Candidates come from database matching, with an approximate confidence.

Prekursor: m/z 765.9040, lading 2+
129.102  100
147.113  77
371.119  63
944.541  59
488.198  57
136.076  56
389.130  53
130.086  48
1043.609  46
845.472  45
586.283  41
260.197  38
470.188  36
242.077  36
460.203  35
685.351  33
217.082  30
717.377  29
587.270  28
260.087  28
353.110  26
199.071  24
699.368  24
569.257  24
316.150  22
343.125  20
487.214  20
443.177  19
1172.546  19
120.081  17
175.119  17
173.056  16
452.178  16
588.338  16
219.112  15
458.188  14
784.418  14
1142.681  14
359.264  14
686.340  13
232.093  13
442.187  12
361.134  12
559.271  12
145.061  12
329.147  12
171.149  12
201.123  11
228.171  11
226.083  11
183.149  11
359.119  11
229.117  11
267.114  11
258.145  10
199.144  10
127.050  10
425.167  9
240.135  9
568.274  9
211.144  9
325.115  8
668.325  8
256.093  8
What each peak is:
mz,ion
129.102,y_1-H2O
130.086,y_1-NH3
145.061,a_2
147.113,y_1
171.149,VV-CO internal
173.056,b_2
199.071,SE-H2O internal
199.144,VV internal
201.123,EV-CO internal
217.082,SE internal
228.171,VK internal
229.117,EV internal
232.093,a_3
240.135,KE-H2O internal
242.077,b_3-H2O
258.145,KE internal
260.087,b_3
260.197,y_2
316.150,SEV internal
329.147,NDV internal
359.119,END internal
359.264,y_3
361.134,a_4
371.119,b_4-H2O
389.130,b_4
458.188,ENDV internal
460.203,a_5
470.188,b_5-H2O
487.214,KEND internal
488.198,b_5
559.271,a_6
569.257,b_6-H2O
587.270,b_6
588.338,y_5
668.325,b_7-H2O
686.340,b_7
699.368,y_6-H2O
717.377,y_6
845.472,y_7
944.541,y_8
1043.609,y_9
1142.681,y_10
1172.546,b_11
Suggested sequence: N(+0.98)GSEVVVKENDVIK
Estimated probability: 0.99
Modified residues: deamidation on N1
Molecular formula: C65H111N17O25
Monoisotopic mass: 1529.7937 Da
Mass error: -0.2 ppm
Explained intensity: 76%
Protein match: DNA-directed RNA polymerase subunit beta' (rpoC, Q73JJ8)
Species: Treponema denticola
Precursor neutral mass: 1529.793 Da

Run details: This sample is of Treponema denticola ATCC 35405 origin. The peptides come from proteins digested with trypsin. The peptides were measured on Q Exactive.